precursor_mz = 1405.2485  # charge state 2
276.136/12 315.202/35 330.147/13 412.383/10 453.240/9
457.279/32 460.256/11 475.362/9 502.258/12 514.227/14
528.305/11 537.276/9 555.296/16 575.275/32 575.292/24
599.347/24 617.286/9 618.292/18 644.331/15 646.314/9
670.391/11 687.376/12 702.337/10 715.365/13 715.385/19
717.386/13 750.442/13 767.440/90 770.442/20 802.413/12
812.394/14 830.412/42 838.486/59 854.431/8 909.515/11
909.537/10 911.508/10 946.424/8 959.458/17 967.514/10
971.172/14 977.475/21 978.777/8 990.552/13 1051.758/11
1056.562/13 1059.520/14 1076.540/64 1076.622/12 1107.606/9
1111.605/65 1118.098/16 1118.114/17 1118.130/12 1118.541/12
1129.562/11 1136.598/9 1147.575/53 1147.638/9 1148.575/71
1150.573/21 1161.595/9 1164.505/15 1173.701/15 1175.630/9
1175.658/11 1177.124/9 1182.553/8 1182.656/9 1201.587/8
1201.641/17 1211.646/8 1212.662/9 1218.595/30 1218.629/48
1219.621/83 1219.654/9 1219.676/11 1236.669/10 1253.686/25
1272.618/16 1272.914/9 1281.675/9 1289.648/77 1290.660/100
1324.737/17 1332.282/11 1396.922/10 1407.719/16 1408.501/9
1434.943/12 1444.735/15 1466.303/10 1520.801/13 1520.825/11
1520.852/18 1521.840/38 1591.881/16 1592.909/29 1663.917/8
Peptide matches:
* [+57.0215]-AFLADPSAFVAAAPVAAATTAAPAAAAAPAK (confidence 65%)
* something unlisted (confidence 35%)
Peak annotations: {"y3": 315.202, "y5": 457.279, "y6": 528.305, "y7": 599.347, "y8": 670.391, "y9": 767.440, "y10": 838.486, "y11": 909.515, "y13": 1111.605, "y14": 1182.656, "y15": 1253.686, "y16": 1324.737, "y18": 1520.852, "y19": 1591.881, "y23++": 990.552, "y26++": 1118.114, "y27++": 1175.630, "b2": 276.136, "b4": 460.256, "b5": 575.275, "b8": 830.412, "b9": 977.475, "b10": 1076.540, "b11": 1147.575, "b12": 1218.629, "b13": 1289.648, "y15-NH3": 1236.669, "b8-H2O": 812.394, "b9-H2O": 959.458, "b11-H2O": 1129.562, "a8": 802.413, "b11 iso1": 1148.575, "b13 iso1": 1290.660}

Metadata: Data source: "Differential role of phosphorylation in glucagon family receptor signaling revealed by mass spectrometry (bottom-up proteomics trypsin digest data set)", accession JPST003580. The sample derives from Homo sapiens. Sample conditions: strain: FreeStyle 293-F; material: cells; treatment: vehicle (DMSO); time: 10 min. enzyme=trypsin.